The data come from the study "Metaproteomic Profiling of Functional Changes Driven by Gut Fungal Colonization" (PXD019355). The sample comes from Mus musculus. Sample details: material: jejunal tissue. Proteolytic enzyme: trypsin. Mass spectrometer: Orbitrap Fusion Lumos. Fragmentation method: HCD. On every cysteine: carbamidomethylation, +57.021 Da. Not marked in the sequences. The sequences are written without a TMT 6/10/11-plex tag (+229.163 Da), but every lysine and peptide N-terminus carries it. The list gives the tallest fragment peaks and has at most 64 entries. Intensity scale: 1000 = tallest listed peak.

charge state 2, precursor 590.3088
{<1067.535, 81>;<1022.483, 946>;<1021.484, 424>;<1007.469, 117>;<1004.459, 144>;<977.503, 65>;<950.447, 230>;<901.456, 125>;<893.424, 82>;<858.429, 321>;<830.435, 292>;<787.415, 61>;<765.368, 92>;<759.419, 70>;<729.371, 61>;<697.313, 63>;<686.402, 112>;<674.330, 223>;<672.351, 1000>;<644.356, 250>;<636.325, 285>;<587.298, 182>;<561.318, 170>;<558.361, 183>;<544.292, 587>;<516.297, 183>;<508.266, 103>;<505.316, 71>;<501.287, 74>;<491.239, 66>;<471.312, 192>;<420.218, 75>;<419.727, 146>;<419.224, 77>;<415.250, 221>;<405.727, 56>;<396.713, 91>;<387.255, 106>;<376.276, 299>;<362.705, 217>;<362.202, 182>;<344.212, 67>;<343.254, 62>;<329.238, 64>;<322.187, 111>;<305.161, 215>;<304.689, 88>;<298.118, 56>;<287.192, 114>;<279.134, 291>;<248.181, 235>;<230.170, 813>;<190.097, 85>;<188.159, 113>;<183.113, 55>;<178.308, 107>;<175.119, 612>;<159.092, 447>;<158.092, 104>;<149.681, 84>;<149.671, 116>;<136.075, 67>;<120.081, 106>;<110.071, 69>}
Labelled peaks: y1 175.119; y2 322.187; y3 508.266; y4 636.325; y5 765.368; y6 893.424; b1 287.192; b2 415.250; b3 544.292; b4 672.351; b5 858.429; y1-NH3 158.092; y2-NH3 305.161; y3-NH3 491.239; a2 387.255; a3 516.297; a4 644.356; a5 830.435; imm(F) 120.081; imm(W) 159.092; cleaved tag 230.170
Proposed sequence: GQEQWFR (99%)
PTMs: only the fixed ones
Formula: C51[13C]4H79N14[15N]O14
Mass error: -0.4 ppm
Explained intensity: 49%
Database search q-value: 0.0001
Measured neutral mass: 1178.603 Da
Residues whose order the peaks leave open: none